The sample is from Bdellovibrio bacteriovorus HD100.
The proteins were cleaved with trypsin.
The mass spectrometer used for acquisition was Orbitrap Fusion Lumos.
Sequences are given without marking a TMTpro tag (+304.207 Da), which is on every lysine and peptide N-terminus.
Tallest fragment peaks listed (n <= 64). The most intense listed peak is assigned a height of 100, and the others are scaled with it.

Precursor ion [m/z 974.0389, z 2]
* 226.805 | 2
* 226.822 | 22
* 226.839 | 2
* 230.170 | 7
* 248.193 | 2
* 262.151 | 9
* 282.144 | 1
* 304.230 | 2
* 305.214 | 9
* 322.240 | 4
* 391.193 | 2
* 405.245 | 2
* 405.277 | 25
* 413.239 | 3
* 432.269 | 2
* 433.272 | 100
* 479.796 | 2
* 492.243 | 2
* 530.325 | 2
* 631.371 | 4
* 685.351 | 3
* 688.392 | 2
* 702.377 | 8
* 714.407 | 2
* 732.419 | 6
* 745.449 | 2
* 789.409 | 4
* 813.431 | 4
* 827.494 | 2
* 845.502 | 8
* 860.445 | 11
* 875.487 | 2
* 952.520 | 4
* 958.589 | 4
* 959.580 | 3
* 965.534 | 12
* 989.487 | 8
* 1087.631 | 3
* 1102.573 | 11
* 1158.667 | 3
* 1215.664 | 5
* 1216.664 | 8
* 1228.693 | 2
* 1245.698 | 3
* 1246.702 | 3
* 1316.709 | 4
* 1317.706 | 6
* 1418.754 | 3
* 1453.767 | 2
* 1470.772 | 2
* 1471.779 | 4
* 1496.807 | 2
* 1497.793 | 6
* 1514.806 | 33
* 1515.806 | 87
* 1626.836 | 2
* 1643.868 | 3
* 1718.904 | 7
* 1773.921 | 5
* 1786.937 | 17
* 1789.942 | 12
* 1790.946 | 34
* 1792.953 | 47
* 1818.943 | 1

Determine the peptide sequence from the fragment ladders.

Precursor neutral mass is 1946.063 Da (m/z 974.0389, charge state 2+).

Reading from the C-terminal end, the y series starts at water plus a proton (19.018):
y2 262.151: +243.133 = possibly R + S (order not shown)
y3 391.193: +129.042 = E
y4 492.243: +101.050 = T
y6 702.377: +210.134 = possibly L/I + P (order not shown)
y7 789.409: +87.032 = S
y8 860.445: +71.036 = A
y9 989.487: +129.042 = E
y10 1102.573: +113.086 = L/I
y11 1215.664: +113.091 = L/I
y12 1316.709: +101.045 = T
y14 1514.806: +198.097 = possibly P + T (order not shown)
Spacing between the final y ion and MH+: 432.26 = Q with the terminal +304.21

b series, N-terminal end first, starting from the mass of a proton (1.007):
b1 433.272: +432.265 = Q with the terminal +304.21
b2 530.325: +97.053 = P
b3 631.371: +101.046 = T
b4 732.419: +101.048 = T
b5 845.502: +113.083 = L/I
b6 958.589: +113.087 = L/I
b7 1087.631: +129.042 = E
b8 1158.667: +71.036 = A
b9 1245.698: +87.031 = S

Combined: QPTTLLEAS<gap 210.134>TE<gap 243.133>. These steps give only the mass of each gap. L = Leu or Ile.

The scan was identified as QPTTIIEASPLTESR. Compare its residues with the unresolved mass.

PL weighs 210.137, for the gap of 210.134.
SR weighs 243.133, for the gap of 243.133.
Calculated mass 1946.065 Da; observed 1946.063 Da.

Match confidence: 0.99
Fragment ions: 262.151 -> y2+; 305.214 -> intact tag; 391.193 -> y3+; 405.277 -> a1+; 413.239 -> internal-PTTI; 433.272 -> b1+; 492.243 -> y4+; 530.325 -> b2+; 631.371 -> b3+; 685.351 -> y6-NH3+; 702.377 -> y6+; 714.407 -> b4-H2O+; 732.419 -> b4+; 789.409 -> y7+; 827.494 -> b5-H2O+; 845.502 -> b5+; 860.445 -> y8+; 958.589 -> b6+; 965.534 -> prec-NH3++; 989.487 -> y9+; 1087.631 -> b7+; 1102.573 -> y10+; 1158.667 -> b8+; 1215.664 -> y11+; 1245.698 -> b9+; 1246.702 -> b9+ M+1; 1316.709 -> y12+; 1317.706 -> y12+ M+1; 1514.806 -> y14+